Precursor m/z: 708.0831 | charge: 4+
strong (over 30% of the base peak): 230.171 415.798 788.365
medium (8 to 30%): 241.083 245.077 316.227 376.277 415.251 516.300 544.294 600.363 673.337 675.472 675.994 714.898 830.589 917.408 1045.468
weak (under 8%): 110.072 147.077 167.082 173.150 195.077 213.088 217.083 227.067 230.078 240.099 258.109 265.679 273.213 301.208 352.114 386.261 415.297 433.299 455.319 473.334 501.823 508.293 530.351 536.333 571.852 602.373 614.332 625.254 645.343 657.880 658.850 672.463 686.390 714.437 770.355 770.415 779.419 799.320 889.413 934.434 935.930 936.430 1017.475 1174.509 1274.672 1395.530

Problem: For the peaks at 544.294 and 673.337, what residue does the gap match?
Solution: Gap of 129.043 observed, consistent with residue mass 129.043 for glutamate (E).

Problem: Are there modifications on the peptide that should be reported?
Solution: Yes, the peptide is modified: a TMT 6/10/11-plex tag on the N-terminus, phosphorylation on S15, a TMT 6/10/11-plex tag on K19 and a TMT 6/10/11-plex tag on K20.

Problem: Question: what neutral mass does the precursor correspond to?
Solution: Computed: 2828.303 Da. Method: (m/z − 1.00728) × 4.

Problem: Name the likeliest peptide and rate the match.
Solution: (+229.16)-ANEEDEQEEGGDGAS(+79.97)GDPK(+229.16)K(+229.16)
Assignment confidence: 0.99

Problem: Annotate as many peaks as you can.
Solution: 213.088 int DP; 217.083 int ED-CO; 227.067 int ED-H2O; 230.078 int GGD; 230.171 whole tag; 240.099 int EQ-H2O; 245.077 int ED; 258.109 int EQ; 273.213 a1+; 301.208 b1+; 376.277 y1+; 415.251 b2+; 415.798 y3++; 455.319 int PK(+229.16); 501.823 y5++; 516.300 a3+; 536.333 y6-H3PO4++; 544.294 b3+; 571.852 y7-H3PO4++; 600.363 y8-H3PO4++; 645.343 a4+; 657.880 y9-H3PO4++; 673.337 b4+; 686.390 y10-H3PO4++; 714.898 y11-H3PO4++; 770.355 b5-H2O+; 779.419 y12-H3PO4++; 788.365 b5+; 830.589 y3+; 889.413 a6+; 917.408 b6+; 1017.475 a7+; 1045.468 b7+; 1174.509 b8+

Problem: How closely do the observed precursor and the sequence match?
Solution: Calculated m/z 708.0812 implies an error of +2.6 ppm.